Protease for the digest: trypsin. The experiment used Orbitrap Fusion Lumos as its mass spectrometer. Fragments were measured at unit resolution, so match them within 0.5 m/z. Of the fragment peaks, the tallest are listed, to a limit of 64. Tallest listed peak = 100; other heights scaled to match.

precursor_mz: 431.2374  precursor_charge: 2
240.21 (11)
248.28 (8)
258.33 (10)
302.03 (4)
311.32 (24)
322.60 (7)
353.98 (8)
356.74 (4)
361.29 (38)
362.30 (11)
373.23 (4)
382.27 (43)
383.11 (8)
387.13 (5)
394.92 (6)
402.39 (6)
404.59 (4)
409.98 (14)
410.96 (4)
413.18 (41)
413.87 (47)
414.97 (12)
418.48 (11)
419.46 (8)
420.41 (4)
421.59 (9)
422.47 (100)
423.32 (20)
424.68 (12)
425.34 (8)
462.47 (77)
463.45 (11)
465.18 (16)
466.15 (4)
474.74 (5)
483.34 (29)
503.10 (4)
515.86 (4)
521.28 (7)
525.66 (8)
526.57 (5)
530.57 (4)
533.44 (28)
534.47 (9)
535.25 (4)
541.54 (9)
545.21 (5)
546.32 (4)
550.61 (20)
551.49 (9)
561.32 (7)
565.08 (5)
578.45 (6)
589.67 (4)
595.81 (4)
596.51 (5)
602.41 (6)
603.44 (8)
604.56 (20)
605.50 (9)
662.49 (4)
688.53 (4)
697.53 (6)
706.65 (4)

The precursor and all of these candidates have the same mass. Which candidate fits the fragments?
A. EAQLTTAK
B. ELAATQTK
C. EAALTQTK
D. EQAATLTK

Answer: D (EQAATLTK). b and y ions matched to peaks: 2 for A, 1 for B, 1 for C and 6 for D.

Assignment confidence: 98%
Explained peaks:
240.21	b(2)-H2O
248.28	y(2)
258.33	b(2)
311.32	b(3)-H2O
361.29	y(3)
362.30	y(3) isotope
382.27	b(4)-H2O
383.11	b(4)-H2O isotope
422.47	prec-H2O 2+
462.47	y(4)
463.45	y(4) isotope
483.34	b(5)-H2O
533.44	y(5)
534.47	y(5) isotope
596.51	b(6)-H2O
604.56	y(6)
605.50	y(6) isotope
697.53	b(7)-H2O